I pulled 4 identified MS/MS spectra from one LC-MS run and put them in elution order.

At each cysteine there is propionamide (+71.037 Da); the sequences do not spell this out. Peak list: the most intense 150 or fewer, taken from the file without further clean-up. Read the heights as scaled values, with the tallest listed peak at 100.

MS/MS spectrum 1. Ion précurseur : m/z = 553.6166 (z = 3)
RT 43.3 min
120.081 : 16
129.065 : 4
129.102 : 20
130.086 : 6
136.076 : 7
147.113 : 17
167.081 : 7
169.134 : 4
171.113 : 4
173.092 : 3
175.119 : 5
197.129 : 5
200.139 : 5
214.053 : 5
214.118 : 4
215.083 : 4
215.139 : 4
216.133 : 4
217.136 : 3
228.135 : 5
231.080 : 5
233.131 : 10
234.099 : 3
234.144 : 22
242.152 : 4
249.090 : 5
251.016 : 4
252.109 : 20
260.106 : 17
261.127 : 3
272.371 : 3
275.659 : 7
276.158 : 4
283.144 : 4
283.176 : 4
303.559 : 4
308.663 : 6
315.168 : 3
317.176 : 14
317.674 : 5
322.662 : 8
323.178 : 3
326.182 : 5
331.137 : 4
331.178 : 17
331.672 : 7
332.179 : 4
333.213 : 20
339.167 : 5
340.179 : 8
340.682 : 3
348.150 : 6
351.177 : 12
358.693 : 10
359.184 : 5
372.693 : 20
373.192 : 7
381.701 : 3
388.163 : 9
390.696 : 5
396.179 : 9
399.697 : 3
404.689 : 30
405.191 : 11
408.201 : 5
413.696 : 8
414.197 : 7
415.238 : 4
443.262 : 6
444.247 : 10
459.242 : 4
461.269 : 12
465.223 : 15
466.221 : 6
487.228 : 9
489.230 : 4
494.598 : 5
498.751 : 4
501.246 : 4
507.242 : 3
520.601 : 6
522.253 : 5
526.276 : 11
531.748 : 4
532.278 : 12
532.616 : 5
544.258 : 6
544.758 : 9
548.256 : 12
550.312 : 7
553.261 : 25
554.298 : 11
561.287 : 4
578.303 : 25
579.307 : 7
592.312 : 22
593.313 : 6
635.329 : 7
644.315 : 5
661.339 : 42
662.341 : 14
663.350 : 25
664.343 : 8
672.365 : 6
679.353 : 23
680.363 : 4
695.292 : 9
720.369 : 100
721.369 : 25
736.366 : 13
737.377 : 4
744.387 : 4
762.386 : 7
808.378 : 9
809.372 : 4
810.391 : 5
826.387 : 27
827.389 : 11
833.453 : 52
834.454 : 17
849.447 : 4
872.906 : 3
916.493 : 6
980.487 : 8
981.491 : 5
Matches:
1. GGHVNLTM[+15.9949]LGAMQVSK [99%]
Chemical formula: C69H119N21O22S2; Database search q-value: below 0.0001; Precursor neutral mass: 1657.828 Da
Ions assigned:
mz,ion
129.065,GA internal
129.102,y1-H2O
130.086,y1-NH3
147.113,y1
171.113,LG internal
197.129,LT-H2O internal
200.139,NL-CO internal
214.118,VN internal
215.139,LT internal
216.133,y2-H2O
228.135,NL internal
231.080,TM[+15.9949]-H2O internal
233.131,M[+15.9949]L-CO internal
234.099,b3-H2O
234.144,y2
249.090,TM[+15.9949] internal
252.109,b3
260.106,MQ internal
261.127,M[+15.9949]L internal
315.168,QVS internal
331.178,b7-H2O 2+
333.213,y3
340.179,b7 2+
340.682,b7 2+ 13C
351.177,b4
373.192,LGAM internal
388.163,GAMQ internal
404.689,b8-H2O 2+
405.191,b8-H2O 2+ 13C
408.201,GHVN internal
413.696,b8 2+
414.197,b8 2+ 13C
443.262,y4-H2O
444.247,y4-NH3
461.269,y4
465.223,b5
498.751,b10 2+
550.312,a6
578.303,b6
579.307,b6 13C
592.312,y5
593.313,y5 13C
661.339,b7-H2O
662.341,b7-H2O 13C
663.350,y6
679.353,b7
720.369,y7
721.369,y7 13C
762.386,b8-CH4SO
808.378,b8-H2O
826.387,b8
827.389,b8 13C
833.453,y8
834.454,y8 13C
916.493,y9-CH4SO
980.487,y9
981.491,y9 13C

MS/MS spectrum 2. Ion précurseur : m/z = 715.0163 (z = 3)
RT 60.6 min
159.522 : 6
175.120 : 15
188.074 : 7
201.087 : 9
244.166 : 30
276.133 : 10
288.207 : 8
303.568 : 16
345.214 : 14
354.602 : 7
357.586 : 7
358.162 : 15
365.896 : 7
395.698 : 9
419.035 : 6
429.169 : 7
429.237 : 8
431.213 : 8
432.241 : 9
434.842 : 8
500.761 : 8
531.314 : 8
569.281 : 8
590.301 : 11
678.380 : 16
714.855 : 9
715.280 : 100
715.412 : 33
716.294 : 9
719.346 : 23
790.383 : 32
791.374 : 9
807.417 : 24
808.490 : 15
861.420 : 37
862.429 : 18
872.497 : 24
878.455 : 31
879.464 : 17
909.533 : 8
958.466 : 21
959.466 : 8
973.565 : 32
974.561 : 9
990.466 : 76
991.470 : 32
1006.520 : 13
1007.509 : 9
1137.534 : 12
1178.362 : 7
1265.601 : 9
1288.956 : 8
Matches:
1. [-17.0265]-QPRPQEAAEFQAEFVSTPK [90%]
Chemical formula: C96H143N25O31; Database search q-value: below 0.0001; Precursor neutral mass: 2142.027 Da
Ions assigned:
mz,ion
201.087,EA internal
244.166,y2
276.133,FQ internal
345.214,y3
395.698,b7 2+
431.213,b8 2+
432.241,y4
531.314,y5
590.301,b5
678.380,y6
719.346,b6
790.383,b7
807.417,y7
861.420,b8
862.429,b8 13C
878.455,y8
879.464,y8 13C
990.466,b9
991.470,b9 13C
1006.520,y9
1007.509,y18-H2O 2+
1137.534,b10
1265.601,b11

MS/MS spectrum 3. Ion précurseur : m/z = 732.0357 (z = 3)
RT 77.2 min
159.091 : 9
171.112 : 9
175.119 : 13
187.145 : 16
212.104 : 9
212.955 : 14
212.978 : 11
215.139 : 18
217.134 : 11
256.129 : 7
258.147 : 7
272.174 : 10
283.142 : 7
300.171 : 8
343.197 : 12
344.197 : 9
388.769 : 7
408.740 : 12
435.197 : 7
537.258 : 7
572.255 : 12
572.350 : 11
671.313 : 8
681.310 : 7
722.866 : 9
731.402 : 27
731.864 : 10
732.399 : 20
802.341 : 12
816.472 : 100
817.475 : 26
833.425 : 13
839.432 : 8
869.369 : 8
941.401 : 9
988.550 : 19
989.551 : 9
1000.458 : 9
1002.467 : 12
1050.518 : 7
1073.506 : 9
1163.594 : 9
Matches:
1. NPSAMAVESFTATAPFVQIGR [90%]
Chemical formula: C97H152N26O30S; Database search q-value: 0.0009; Precursor neutral mass: 2193.085 Da
Ions assigned:
mz,ion
171.112,AV internal
175.119,y1
212.104,b2
256.129,PSA internal
344.197,PFV internal
408.740,y7 2+
572.255,b6
572.350,y5
671.313,b7
816.472,y7
817.475,y7 13C
869.369,b9-H2O
988.550,y9
989.551,y9 13C

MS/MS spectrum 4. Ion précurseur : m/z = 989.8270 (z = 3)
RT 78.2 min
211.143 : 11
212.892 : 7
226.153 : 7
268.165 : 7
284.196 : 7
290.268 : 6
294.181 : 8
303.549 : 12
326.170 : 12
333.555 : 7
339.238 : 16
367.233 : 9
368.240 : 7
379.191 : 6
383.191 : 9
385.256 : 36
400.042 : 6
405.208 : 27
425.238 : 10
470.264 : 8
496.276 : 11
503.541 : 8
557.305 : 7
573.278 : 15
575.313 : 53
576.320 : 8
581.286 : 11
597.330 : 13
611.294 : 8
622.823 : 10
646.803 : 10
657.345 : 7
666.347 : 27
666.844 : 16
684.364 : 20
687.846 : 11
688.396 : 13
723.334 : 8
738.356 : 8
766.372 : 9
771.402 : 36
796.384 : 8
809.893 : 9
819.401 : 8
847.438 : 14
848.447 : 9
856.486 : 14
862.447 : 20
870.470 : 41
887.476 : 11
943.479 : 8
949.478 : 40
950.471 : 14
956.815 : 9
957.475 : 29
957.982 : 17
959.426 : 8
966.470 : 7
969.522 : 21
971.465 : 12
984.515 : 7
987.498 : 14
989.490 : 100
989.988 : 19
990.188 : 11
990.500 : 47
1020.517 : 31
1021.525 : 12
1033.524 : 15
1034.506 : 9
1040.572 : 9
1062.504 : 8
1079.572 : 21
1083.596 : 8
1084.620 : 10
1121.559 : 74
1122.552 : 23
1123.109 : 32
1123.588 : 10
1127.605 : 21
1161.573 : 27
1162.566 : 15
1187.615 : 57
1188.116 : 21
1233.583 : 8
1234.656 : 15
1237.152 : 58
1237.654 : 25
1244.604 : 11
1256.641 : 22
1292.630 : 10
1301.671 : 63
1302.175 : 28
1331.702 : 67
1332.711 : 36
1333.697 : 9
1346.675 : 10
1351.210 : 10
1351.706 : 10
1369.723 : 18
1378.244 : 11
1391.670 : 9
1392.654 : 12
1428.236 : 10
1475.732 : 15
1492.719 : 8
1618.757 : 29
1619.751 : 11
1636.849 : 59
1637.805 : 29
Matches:
1. VPVLDHWWQTETGSPITASCIGLGNSK [99%]
Chemical formula: C132H203N35O41S; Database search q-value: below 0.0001; Precursor neutral mass: 2966.459 Da
Ions assigned:
mz,ion
284.196,IGL internal
405.208,y4
425.238,PVLD internal
557.305,y6-H2O
575.313,y6
576.320,y6 13C
581.286,b9 2+
622.823,b10-H2O 2+
657.345,y13-H2O 2+
666.347,y13 2+
666.844,y13 2+ 13C
688.396,y7
738.356,b12-NH3 2+
766.372,b13-H2O 2+
809.893,b14-H2O 2+
847.438,b7
848.447,b7 13C
862.447,y8
949.478,y9
1020.517,y10
1021.525,y10 13C
1033.524,b8
1121.559,y11
1161.573,b9
1234.656,y12
1244.604,b10-H2O
1331.702,y13
1332.711,y13 13C
1391.670,b11
1475.732,y15
1492.719,b12
1618.757,b14-H2O
1619.751,b14-H2O 13C

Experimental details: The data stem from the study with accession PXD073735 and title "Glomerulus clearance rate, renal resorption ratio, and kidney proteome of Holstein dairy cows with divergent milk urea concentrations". Taxon: Bos taurus. Sample conditions: strain: German Holstein; material: kidney cortex and medulla; medium: total mixed ration, 15% crude protein. Protease for the digest: trypsin. The measurements were made on Q Exactive HF.